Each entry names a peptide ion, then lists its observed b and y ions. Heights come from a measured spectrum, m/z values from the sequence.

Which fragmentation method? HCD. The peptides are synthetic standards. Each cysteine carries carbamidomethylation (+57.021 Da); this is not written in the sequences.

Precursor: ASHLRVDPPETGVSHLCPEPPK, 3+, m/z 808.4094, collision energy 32
147.1128 10 y1
244.1656 30 y2
341.2183 79 y3
390.2116 12 b7++
438.7379 19 b8++
551.7856 10 b10++
567.3137 9 y5
630.8202 10 b12++
727.3444 16 y6
779.4158 100 b7
792.3999 10 b15++
822.9061 12 y15++
928.9572 15 b17++
1042.0049 20 b19++
1064.5193 13 y9
1220.6093 10 y11
1359.7015 9 b13

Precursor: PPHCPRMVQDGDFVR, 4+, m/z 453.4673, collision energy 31
166.5895 1 b3++
175.1190 45 y1
195.1128 5 b2
211.1315 13 y3++
246.6048 6 b4++
249.1236 5 b6+++
274.1874 67 y2
292.8038 13 b7+++
325.8266 4 b8+++
332.1717 5 b3
368.5128 7 b9+++
373.1818 19 b6++
406.8551 6 b10+++
421.2558 100 y3
438.7020 24 b7++
488.2362 76 b8++
492.2024 4 b4
513.2274 2 b13+++
536.2827 43 y4
552.2655 29 b9++
593.3042 32 y5
609.7790 26 b10++
638.2897 18 b11++
660.3299 5 y11++
695.8032 22 b12++
708.3311 30 y6
740.3452 2 y12++

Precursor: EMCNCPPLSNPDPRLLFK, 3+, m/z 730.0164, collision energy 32
147.1128 14 y1
261.0904 6 b2
294.1812 6 y2
387.2552 20 y6++
421.1210 6 b3
493.2951 6 y8++
535.1639 3 b4
593.8326 3 y10++
695.1946 4 b5
698.9010 22 y12++
747.4274 98 y13++
773.5032 100 y6
827.4427 9 y14++
985.5829 8 y8
1099.6259 4 y9
1186.6578 6 y10